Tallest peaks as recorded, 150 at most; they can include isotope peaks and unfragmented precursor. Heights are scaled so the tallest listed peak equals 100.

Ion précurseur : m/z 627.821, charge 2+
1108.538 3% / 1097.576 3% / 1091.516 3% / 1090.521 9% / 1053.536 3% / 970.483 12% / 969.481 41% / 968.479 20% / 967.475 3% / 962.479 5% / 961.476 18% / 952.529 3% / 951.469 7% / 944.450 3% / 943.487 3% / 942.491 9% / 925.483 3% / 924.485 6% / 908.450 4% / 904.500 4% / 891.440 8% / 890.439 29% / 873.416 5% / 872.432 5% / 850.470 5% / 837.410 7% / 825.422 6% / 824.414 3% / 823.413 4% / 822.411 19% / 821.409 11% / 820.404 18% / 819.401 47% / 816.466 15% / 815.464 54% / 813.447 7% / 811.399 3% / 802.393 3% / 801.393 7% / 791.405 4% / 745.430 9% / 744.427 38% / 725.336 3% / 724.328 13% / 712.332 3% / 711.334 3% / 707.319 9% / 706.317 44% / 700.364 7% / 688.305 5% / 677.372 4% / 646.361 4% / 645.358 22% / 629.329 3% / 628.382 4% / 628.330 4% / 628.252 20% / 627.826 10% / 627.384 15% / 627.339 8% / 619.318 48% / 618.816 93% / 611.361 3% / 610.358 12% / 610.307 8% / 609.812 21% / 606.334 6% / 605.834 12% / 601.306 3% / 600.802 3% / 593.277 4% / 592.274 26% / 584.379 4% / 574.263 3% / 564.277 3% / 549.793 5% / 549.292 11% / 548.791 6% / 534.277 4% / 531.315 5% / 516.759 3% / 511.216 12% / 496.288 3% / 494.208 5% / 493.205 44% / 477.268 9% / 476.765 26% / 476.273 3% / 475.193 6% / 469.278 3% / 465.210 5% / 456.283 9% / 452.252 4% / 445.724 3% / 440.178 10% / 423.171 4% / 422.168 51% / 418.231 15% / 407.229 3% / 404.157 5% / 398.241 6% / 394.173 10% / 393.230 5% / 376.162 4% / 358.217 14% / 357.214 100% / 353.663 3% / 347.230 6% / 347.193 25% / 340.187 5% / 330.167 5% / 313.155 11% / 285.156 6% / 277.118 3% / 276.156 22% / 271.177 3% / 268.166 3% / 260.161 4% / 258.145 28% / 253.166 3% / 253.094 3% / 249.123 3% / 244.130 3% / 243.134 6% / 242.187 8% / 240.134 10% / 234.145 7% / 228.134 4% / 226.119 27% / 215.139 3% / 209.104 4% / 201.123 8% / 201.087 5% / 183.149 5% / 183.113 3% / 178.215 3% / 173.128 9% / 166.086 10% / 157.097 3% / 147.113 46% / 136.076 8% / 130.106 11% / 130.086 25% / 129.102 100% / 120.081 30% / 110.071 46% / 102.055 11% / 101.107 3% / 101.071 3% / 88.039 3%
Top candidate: no peptide assigned
Neutral mass: 1253.627 Da

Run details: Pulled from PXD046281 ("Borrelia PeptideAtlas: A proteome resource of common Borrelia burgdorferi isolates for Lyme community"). The biological material was derived from Borreliella burgdorferi. Experimental condition: run type: fraction series; strain: B31-5A4; extract: total proteome, high pH reversed-phase fractionation; fraction: fraction 11.